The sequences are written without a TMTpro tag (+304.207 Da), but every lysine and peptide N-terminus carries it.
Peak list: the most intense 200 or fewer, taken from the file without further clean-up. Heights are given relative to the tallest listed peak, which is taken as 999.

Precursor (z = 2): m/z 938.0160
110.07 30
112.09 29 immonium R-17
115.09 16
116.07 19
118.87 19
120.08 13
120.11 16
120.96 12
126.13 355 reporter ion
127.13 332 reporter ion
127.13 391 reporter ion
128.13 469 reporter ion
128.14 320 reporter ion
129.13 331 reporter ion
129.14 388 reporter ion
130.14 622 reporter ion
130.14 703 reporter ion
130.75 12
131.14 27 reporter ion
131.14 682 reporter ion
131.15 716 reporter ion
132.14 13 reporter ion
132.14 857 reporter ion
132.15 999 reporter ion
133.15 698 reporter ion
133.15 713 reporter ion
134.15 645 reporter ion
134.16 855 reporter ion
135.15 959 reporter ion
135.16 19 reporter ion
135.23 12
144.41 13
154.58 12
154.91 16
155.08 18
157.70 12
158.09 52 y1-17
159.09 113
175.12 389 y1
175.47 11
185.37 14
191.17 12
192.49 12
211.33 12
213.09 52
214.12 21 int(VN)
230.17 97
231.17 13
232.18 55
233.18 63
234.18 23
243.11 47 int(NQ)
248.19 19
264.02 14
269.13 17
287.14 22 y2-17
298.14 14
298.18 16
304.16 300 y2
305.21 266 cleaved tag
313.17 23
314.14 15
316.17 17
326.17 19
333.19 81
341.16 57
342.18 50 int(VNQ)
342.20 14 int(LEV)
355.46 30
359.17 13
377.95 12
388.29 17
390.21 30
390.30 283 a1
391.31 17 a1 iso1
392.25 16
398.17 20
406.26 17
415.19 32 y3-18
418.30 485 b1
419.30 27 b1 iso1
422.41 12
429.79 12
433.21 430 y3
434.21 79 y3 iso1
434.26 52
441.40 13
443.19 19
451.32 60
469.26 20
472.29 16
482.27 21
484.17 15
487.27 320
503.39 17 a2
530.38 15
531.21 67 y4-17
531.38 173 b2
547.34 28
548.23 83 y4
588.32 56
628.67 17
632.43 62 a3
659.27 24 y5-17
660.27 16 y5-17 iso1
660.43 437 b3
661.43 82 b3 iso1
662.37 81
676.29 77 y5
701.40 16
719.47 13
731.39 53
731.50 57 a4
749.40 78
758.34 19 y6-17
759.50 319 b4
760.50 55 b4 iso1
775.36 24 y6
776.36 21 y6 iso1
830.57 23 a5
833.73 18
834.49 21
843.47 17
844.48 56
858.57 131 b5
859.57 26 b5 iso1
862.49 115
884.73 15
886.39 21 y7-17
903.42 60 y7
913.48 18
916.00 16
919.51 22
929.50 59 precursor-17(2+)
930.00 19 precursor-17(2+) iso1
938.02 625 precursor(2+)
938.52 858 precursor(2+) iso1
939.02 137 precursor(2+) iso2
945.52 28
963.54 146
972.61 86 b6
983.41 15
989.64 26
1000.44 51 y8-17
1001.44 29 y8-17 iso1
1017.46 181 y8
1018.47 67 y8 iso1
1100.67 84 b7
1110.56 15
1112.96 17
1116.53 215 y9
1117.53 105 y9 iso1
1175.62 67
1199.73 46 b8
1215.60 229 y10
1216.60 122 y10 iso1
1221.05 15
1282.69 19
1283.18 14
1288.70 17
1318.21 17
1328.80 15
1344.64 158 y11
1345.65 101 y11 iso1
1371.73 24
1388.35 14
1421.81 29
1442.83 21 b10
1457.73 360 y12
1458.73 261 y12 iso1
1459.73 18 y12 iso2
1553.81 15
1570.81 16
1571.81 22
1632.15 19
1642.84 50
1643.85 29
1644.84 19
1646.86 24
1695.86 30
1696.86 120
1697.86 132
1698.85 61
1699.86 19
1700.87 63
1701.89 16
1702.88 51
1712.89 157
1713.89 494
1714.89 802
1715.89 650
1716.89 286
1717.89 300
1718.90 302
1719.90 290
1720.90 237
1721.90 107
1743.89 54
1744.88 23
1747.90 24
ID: ILEVVNQVQDEER
Probability: 99%
PTMs: only the fixed ones
Elemental formula: C74[13C]7H136N20[15N]2O28
Theoretical neutral mass: 1874.0070 Da
Error: +5.6 ppm
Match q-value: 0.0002
From protein: Endonuclease domain-containing 1 protein (Endod1, Q8C522)
Location: 282-294
Organism: Mus musculus
Residues whose order the peaks leave open: none

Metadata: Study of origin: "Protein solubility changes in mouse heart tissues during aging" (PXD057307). Source species: Mus musculus. Recorded for this sample: material: heart tissue; fraction: 31. Proteins were cut into peptides with trypsin. Tandem mass spectra were obtained on Q Exactive HF by means of HCD fragmentation.